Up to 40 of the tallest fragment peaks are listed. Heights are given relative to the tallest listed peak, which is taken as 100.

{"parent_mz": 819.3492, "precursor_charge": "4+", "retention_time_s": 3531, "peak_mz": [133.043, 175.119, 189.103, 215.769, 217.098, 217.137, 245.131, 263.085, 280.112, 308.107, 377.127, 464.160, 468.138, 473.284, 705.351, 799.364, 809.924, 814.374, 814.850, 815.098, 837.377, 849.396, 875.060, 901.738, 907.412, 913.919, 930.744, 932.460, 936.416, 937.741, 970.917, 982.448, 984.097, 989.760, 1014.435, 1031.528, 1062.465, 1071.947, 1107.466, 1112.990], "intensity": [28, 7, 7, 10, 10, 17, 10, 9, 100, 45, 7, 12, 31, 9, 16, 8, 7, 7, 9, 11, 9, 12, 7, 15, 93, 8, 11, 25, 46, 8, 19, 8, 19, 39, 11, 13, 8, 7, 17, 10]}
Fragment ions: 175.119 [y1 +R]; 932.460 [y8]; 1031.528 [y9 +V]; 705.351 [y13^2]; 849.396 [y16^2 +AGC[+57.0215]]; 913.919 [y17^2 +E]; 982.448 [y18^2 +H]; 1062.465 [y19^2 +C[+57.0215]]; 1112.990 [y20^2 +T]; 875.060 [y24^3]; 907.412 [y25^3 +P]; 936.416 [y26^3 +S]; 989.760 [y27^3 +C[+57.0215]]; 308.107 [b2 +C[+57.0215]F]; 468.138 [b3 +C[+57.0215]]; 133.043 [a1]; 280.112 [a2]; 814.850 [prec-H2O^4]; 815.098 [prec-NH3^4]
Candidate: C[+57.0215]FC[+57.0215]SPNNGLTC[+57.0215]HEAGC[+57.0215]PSGHVC[+57.0215]EIQAGVR
Estimated confidence: 0.90
Alternatives: n/a
Calculated mass: 3273.3631 Da | Error: +1.4 ppm | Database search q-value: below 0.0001 | Protein match: Mucin-2 (Fcgbp, E9Q9C6)

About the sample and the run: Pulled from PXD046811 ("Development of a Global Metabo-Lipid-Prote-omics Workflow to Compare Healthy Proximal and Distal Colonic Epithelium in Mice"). The origin of the sample is Mus musculus. Conditions of this sample: genotype: wild type; health: healthy. Proteins were cut into peptides with trypsin. The measurements used Q Exactive HF-X as the mass spectrometer and HCD for fragmentation.